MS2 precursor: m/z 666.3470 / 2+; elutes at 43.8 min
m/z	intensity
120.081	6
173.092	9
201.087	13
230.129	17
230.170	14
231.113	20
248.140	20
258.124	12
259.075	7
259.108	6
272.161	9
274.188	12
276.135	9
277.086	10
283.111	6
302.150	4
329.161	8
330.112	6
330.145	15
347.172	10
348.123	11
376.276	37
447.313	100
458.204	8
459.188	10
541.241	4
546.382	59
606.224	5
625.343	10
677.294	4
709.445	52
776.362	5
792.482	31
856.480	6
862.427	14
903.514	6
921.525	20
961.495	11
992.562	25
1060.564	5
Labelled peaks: 376.276 y1+ +K(tmt); 447.313 y2+ +A; 546.382 y3+ +V; 709.445 y4+ +Y; 856.480 y5+ +M(ox); 276.135 b2+ +QF; 347.172 b3+ +A; 792.482 y5-CH4SO+; 921.525 y6-CH4SO+; 992.562 y7-CH4SO+; 258.124 b2-H2O+; 259.108 b2-NH3+; 329.161 b3-H2O+; 330.145 b3-NH3+; 458.204 b4-H2O+; 459.188 b4-NH3+; 606.224 b5-NH3+; 248.140 a2+; 173.092 internal AE-CO; 201.087 internal AE; 259.075 internal EM(ox)-H2O; 277.086 internal EM(ox); 330.112 internal AEM(ox)-H2O; 348.123 internal AEM(ox); 120.081 imm F; 230.170 intact tag
Sequences that fit:
1. QFAEM(ox)YVAK(tmt) | 99%
Modified residues: oxidation on M5 and a TMT 6/10/11-plex tag on K9 | Molecular formula: C58[13C]4H95N12[15N]O17S | Theoretical neutral mass: 1330.6794 Da | Explained intensity: 80% | From protein: Elongation factor 2 (Eef2, P58252) | Location: 227-235 | Organism: Mus musculus | Observed mass: 1330.679 Da | Residues the ladder does not order: Q1-F2

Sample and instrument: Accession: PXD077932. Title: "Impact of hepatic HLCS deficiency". This one is from Mus musculus. Sample conditions: run type: fraction series; material: liver; genotype: Hlcs floxed; time: 24 h fasted; tmt mix: eGFP-injected control and iCre-injected Hlcs liver knockout; fraction: 20. The protease used was trypsin. Peptides were fragmented with HCD and the spectra were recorded on Orbitrap Fusion Lumos.